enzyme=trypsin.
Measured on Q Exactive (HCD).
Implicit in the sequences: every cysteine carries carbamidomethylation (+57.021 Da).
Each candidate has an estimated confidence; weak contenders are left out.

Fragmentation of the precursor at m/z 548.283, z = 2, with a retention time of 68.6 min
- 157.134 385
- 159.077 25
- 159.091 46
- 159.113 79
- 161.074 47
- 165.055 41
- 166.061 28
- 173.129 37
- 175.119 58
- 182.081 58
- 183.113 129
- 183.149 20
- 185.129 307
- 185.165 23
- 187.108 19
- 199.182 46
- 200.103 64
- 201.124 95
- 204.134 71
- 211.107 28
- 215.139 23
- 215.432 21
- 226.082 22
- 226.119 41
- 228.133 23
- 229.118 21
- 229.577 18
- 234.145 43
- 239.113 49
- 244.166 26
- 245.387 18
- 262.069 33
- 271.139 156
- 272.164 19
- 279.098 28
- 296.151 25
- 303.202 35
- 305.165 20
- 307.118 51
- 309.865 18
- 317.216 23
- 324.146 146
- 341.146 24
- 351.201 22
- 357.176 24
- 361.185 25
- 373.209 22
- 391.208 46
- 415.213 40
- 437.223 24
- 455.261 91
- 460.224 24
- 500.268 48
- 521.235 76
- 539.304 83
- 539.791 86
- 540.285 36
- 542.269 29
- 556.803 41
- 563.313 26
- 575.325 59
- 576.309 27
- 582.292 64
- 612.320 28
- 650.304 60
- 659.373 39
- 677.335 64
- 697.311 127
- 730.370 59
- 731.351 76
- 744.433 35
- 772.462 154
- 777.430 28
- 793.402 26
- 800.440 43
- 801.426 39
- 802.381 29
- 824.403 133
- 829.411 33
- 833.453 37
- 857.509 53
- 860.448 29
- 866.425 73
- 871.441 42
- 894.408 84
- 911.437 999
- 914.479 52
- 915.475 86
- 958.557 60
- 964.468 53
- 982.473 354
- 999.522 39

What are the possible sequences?
LASFRPQNY, 99%

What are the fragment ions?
{"y1": 182.081, "y4": 521.235, "y5": 677.335, "y6": 824.403, "y7": 911.437, "y8": 982.473, "b2": 185.129, "b5": 575.325, "b7": 800.440, "b8": 914.479, "y2-NH3": 279.098, "y7-NH3": 894.408, "y8-H2O": 964.468, "a2": 157.134, "a3": 244.166, "int. AS": 159.077, "int. PQ": 226.119, "int. SFR": 391.208}

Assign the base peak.
Identity of m/z 911.437: y7 - the last 7 residues (SFRPQNY), charge 1+.